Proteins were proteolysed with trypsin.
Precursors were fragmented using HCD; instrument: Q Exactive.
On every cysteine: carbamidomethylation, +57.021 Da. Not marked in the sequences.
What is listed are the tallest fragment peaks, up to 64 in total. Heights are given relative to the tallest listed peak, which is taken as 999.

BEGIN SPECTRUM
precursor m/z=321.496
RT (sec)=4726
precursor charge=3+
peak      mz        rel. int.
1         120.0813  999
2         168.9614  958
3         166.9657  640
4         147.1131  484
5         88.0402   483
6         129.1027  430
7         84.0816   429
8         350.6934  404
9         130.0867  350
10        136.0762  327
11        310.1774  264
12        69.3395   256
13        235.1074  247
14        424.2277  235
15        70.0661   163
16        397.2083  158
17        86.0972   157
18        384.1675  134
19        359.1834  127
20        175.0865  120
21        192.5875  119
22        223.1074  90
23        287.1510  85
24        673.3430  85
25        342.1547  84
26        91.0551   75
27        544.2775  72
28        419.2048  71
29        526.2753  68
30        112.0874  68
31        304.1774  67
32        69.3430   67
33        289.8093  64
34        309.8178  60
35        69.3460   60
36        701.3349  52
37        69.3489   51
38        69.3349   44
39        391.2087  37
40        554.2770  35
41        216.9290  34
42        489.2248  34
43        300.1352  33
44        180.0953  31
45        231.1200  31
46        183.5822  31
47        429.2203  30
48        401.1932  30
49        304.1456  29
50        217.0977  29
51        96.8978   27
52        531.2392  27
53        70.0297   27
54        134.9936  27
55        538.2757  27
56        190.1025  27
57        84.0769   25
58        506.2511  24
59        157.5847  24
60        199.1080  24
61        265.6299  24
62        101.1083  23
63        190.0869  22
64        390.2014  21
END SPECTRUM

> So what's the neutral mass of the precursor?
Multiplying (m/z − 1.00728) by 3 gives a neutral mass of 961.466 Da.

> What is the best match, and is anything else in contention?
  DFRFSYK (prob. 99%)

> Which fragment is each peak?
147.1131 -> y1; 310.1774 -> y2; 397.2083 -> y3; 199.1080 -> y3^2; 544.2775 -> y4; 350.6934 -> y5^2; 424.2277 -> y6^2; 419.2048 -> b3; 129.1027 -> y1-H2O; 130.0867 -> y1-NH3; 190.1025 -> y3-H2O^2; 401.1932 -> b3-H2O; 88.0402 -> a1; 235.1074 -> a2; 391.2087 -> a3; 304.1774 -> FR internal; 538.2757 -> FRFS internal; 554.2770 -> RFSY internal; 84.0816 -> immonium K-NH3; 101.1083 -> immonium K; 112.0874 -> immonium R-NH3; 120.0813 -> immonium F; 136.0762 -> immonium Y

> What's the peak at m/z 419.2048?
The signal at m/z 419.2048 corresponds to b3, namely the first 3 residues (DFR), charge 1+.